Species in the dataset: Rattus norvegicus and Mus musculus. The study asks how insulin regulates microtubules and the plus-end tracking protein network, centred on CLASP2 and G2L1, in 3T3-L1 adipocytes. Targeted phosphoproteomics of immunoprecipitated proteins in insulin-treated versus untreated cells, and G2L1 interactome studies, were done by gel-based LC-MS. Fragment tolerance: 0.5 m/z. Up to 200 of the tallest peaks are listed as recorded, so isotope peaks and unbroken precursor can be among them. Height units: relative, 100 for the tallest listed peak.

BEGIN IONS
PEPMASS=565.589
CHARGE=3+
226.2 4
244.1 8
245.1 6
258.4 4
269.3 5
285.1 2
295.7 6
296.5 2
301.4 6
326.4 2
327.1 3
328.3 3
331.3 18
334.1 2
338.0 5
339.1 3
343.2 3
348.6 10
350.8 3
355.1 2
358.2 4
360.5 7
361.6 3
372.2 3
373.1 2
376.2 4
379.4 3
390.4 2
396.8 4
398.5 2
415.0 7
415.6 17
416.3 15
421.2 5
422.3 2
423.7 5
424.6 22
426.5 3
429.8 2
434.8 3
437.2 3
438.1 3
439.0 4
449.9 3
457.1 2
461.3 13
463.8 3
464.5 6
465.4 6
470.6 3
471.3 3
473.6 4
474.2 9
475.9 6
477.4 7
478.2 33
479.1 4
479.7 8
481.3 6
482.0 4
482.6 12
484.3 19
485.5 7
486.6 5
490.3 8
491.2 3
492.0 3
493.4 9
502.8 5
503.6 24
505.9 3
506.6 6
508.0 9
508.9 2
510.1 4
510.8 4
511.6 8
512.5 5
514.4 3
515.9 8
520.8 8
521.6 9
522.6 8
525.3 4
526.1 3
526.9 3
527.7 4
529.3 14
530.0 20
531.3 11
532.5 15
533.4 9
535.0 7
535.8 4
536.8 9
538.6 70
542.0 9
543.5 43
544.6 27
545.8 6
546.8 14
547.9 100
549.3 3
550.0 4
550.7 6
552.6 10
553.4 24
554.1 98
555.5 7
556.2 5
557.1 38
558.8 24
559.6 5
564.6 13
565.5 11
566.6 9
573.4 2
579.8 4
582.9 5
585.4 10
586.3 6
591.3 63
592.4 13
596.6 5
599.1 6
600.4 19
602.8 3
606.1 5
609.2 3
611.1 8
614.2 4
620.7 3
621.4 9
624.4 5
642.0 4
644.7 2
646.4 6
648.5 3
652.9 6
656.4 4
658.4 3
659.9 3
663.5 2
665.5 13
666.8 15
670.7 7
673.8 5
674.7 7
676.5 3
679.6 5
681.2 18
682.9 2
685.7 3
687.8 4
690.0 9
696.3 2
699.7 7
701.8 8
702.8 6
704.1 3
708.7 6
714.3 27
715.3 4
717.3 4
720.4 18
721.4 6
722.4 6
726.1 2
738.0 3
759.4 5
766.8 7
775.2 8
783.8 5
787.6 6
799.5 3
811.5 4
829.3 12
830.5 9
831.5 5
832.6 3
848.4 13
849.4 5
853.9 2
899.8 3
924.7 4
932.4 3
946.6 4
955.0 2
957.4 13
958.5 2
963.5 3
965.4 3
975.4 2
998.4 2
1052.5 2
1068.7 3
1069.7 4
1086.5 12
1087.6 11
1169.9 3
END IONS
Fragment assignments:
  244.1 y2 +PK
  331.3 y3 +S
  478.2 y4 +M[Oxidation]
  591.3 y5 +L
  720.4 y6 +E
  848.4 y7 +Q
  963.5 y8 +D
  482.6 y8^2
  546.8 y9^2 +E
  975.4 b8
  552.6 b9^2 +E
  461.3 y4-17
  714.3 b6-18
  829.3 b7-18
  957.4 b8-18
  1086.5 b9-18
  600.4 b10-18^2
  424.6 y7^2 or b7^2
  484.3 b4-18 or y12^3
  479.1 y4 M+1
  592.4 y5 M+1
  721.4 y6 M+1
  849.4 y7 M+1
  958.5 b8-18 M+1
  1087.6 b9-18 M+1
Candidate: EDTRTEDQELM[Oxidation]SPK
Certainty: near certain, 99%
Modifications: oxidation on M11
Monoisotopic mass: 1693.7465 Da
Explained intensity: 22%
Neutral mass: 1693.745 Da
Stretches of unproven order: E1-T5, P13-K14